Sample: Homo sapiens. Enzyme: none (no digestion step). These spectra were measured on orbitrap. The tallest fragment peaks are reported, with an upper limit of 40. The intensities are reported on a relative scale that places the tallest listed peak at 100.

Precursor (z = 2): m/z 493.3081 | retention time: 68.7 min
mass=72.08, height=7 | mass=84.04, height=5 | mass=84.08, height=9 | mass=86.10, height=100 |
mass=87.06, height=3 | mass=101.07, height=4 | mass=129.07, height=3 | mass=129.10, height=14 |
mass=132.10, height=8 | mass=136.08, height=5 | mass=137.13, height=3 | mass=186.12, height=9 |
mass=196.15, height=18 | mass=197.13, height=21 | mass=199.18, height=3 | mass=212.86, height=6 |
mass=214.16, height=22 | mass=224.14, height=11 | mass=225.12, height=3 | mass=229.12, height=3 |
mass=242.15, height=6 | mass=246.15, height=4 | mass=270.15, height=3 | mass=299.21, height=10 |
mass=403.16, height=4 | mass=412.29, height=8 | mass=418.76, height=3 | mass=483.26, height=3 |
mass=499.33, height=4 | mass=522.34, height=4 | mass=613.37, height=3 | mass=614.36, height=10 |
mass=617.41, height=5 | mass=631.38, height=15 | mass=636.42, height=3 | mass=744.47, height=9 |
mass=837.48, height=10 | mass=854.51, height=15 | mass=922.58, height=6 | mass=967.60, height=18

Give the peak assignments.
ion	m/z
imm. Q-NH3	84.04
imm. K-NH3	84.08
imm. L/I	86.10
imm. N	87.06
a1	101.07
y1	132.10
GK internal	186.12
a2	214.16
b2-H2O	224.14
b2-NH3	225.12
y2-NH3	229.12
b2	242.15
y2	246.15
LGK internal	299.21
LLGK internal	412.29
b8-H2O^2	418.76
b5-H2O	522.34
y6-H2O	613.37
y6-NH3	614.36
y6	631.38
b6-NH3	636.42
y7	744.47
b8-NH3	837.48
b8	854.51

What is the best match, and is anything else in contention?
  QLLGKISNI [probable]
  QLINKKEI [outside chance]
The fragments do not clearly separate these candidates.

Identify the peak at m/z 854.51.
For m/z 854.51, the assignment is b8: the first 8 residues (QLLGKISN), charge 1+.

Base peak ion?
That peak, m/z 86.10, is imm. L/I: the immonium ion of leucine or isoleucine.